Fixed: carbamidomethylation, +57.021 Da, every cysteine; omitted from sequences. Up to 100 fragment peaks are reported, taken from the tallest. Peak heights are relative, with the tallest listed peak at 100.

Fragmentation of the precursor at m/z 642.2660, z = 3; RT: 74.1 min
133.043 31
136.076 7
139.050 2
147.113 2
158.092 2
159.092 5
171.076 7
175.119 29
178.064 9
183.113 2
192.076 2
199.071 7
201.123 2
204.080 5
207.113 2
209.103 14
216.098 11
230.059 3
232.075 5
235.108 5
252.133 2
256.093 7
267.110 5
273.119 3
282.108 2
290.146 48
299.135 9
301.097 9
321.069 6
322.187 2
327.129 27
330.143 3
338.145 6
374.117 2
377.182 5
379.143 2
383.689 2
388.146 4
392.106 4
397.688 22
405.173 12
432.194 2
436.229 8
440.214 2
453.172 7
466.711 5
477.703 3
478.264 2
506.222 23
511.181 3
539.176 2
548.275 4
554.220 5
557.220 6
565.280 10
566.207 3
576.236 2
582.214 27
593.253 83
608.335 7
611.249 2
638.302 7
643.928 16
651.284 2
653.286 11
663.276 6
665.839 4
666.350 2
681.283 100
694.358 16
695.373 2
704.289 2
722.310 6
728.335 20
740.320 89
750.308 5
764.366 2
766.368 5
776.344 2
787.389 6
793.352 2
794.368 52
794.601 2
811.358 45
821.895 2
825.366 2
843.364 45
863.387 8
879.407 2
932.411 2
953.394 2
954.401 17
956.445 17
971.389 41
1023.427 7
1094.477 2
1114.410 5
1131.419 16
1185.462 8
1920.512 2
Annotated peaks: y1 +R = 175.119, y2 +D = 290.146, y3 +D = 405.173, y4 +T = 506.222, y5 +S = 593.253, y6 +F = 740.320, y7 +A = 811.358, y8 +C = 971.389, y9 +C = 1131.419, b2 +AH = 209.103, b3 +E = 338.145, b4 +D = 453.172, b5 +E = 582.214, b6 +V = 681.283, b7 +L = 794.368, b7++ = 397.688, b8 +C = 954.401, b8++ = 477.703, b10 +CA = 1185.462, y1-NH3 = 158.092, y2-NH3 = 273.119, y3-NH3 = 388.146, y6-H2O = 722.310, y7-H2O = 793.352, b6-H2O = 663.276, a5 = 554.220, a6 = 653.286, a7 = 766.368, internal-CA-CO = 204.080, internal-FS-CO = 207.113, internal-CA = 232.075, internal-FS = 235.108, internal-HE = 267.110, internal-CC = 321.069, internal-EDE = 374.117, internal-CAF = 379.143, internal-CCA = 392.106, internal-HEDE = 511.181, internal-CCAF = 539.176, imm C(cam) = 133.043
Candidates:
1. AHEDEVLCCAFSTDDR - confident, 99%
Modifications: only the fixed ones; Molecular formula: C77H117N23O31S2; Theoretical neutral mass: 1923.7727 Da; Cleavages seen: 14 of 15; Protein: Apoptotic protease-activating factor 1 (APAF1, O14727); Protein's organism: Homo sapiens; Precursor neutral mass: 1923.776 Da

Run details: The origin of the sample is Homo sapiens. Conditions of this sample: material: peripheral blood mononuclear cell nuclear extract; treatment: none (nuclear proteome); extract: nuclear extract, FASP digest; method: label-free, SAX fractionation; fraction: SAX pH 3. Enzyme: trypsin. Fragmentation was carried out by HCD.